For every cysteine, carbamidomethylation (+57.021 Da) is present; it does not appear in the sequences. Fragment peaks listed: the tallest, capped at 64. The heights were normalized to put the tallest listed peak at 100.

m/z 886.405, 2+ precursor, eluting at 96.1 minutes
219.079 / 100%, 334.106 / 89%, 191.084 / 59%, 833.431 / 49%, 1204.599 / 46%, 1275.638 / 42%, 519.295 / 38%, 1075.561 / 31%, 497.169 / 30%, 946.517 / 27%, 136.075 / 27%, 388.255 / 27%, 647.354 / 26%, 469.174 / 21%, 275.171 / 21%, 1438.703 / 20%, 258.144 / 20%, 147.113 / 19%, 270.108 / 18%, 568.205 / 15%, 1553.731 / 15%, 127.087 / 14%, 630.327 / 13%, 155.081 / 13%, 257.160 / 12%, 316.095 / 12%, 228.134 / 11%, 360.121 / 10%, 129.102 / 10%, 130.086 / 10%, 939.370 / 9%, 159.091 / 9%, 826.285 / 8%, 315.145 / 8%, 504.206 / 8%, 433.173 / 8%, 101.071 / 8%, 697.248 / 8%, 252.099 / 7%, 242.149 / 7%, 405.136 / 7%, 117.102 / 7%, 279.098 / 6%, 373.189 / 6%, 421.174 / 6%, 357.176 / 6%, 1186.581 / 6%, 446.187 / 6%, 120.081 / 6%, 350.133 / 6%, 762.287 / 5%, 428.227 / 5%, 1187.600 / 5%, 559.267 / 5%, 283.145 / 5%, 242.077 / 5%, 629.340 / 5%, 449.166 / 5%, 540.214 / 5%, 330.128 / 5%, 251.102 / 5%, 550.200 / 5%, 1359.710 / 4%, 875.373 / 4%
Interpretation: M(ox)ADYAEELWQMLQK
Match confidence: 99%
Mods: oxidation on M1; Formula: C78H118N18O25S2; Bonds covered: 12 of 13; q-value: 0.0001; Protein match: Ferredoxin--NADP reductase, chloroplastic (AXG93_3612s1120, A0A176WBD1); Protein positions: 310-323
Identified fragments:
147.11	y1
275.17	y2
388.26	y3
519.30	y4
647.35	y5
833.43	y6
946.52	y7
1075.56	y8
1204.60	y9
1275.64	y10
1438.70	y11
1553.73	y12
219.08	b2
334.11	b3
497.17	b4
568.21	b5
697.25	b6
826.29	b7
939.37	b8
129.10	y1-18
130.09	y1-17
257.16	y2-18
258.14	y2-17
630.33	y5-17
1186.58	y9-18
155.08	b2-64
270.11	b3-64
316.10	b3-18
433.17	b4-64
504.21	b5-64
550.20	b5-18
762.29	b7-64
875.37	b8-64
191.08	a2
469.17	a4
540.21	a5
242.15	int. LQ
251.10	int. DY-28
279.10	int. DY
315.15	int. WQ
330.13	int. AEE
350.13	int. ADY
373.19	int. QML
421.17	int. ADYA
428.23	int. LWQ
446.19	int. WQM
559.27	int. LWQM
101.07	imm(Q)
136.08	imm(Y)
159.09	imm(W)

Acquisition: Taxonomy: Marchantia polymorpha. Sample details: run type: fraction series; material: thallus with rhizoids; pooled conditions: Tak-1, Tak-2, Mpfer-1, Mpmri-1; extract: strong cation exchange fractionation; fraction: SCX fraction 7. Digestion was done with trypsin. Spectra from Q Exactive Plus, fragmentation method HCD.